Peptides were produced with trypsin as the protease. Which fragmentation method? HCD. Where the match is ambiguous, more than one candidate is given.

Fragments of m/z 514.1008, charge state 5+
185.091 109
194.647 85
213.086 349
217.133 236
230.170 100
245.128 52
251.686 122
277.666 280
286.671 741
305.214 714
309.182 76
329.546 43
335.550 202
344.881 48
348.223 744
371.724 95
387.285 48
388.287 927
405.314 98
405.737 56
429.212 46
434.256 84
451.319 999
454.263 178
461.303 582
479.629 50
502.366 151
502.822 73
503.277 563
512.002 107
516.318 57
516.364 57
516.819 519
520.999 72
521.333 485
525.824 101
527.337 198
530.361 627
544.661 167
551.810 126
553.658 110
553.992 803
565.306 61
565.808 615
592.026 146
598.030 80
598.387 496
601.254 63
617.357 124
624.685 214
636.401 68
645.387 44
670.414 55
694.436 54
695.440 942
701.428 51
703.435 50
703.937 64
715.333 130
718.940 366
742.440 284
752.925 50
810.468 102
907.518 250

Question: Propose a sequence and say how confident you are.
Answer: (+304.21)-ES(+79.97)PK(+304.21)PK(+304.21)PDPFK(+304.21) (prob. 0.98)

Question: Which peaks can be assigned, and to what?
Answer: 451.319 y1, 598.387 y2, 695.440 y3, 348.223 y3^2+, 810.468 y4, 405.737 y4^2+, 907.518 y5, 454.263 y5^2+, 670.414 y6^2+, 718.940 y7^2+, 479.629 y7^3+, 434.256 b1, 601.254 b2, 565.808 b4^2+, 553.992 b6^3+, 624.685 b8^3+, 503.277 b2-98, 516.819 b4-98^2+, 185.091 internal-PD-28, 213.086 internal-PD, 217.133 internal-PF-28, 245.128 internal-PF, 502.366 internal-PK(+304.21)-28, 530.361 internal-PK(+304.21), 645.387 internal-K(+304.21)PD, 742.440 internal-PK(+304.21)PD, 305.214 cleaved tag

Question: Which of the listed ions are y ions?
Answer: y1, y2, y3, y4, y5, y6 and y7.